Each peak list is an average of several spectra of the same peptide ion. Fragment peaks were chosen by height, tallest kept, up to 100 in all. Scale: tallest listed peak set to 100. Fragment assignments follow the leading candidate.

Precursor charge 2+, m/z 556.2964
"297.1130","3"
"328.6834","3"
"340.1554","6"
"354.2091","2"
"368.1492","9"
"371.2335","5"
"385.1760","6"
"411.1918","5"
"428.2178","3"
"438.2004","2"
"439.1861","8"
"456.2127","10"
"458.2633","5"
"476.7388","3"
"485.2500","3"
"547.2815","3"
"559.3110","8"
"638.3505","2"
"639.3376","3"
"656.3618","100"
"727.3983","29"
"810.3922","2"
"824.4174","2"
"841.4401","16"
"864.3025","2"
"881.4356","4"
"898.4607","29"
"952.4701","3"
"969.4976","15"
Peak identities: 328.6834 is y6++; 340.1554 is int GNAP; 354.2091 is y3-NH3; 368.1492 is b5-NH3; 371.2335 is y3; 385.1760 is b5; 428.2178 is a6; 438.2004 is b6-H2O; 439.1861 is b6-NH3; 456.2127 is b6; 458.2633 is y4; 476.7388 is y10-NH3++; 485.2500 is y10++; 547.2815 is parent-H2O++; 559.3110 is y5; 638.3505 is y6-H2O; 639.3376 is y6-NH3; 656.3618 is y6; 727.3983 is y7; 824.4174 is y8-NH3; 841.4401 is y8; 881.4356 is y9-NH3; 898.4607 is y9; 952.4701 is y10-NH3; 969.4976 is y10
Best match: AAAGNAPTSPVR (prob. 0.99)
Modifications: none
Monoisotopic mass: 1110.5782 Da
Explained intensity: 96%
Bonds covered: 8 of 11
Order not shown by the fragments: P10-R12

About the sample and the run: Sample source (organism): Zea mays. For these spectra the fragmentation method was CID.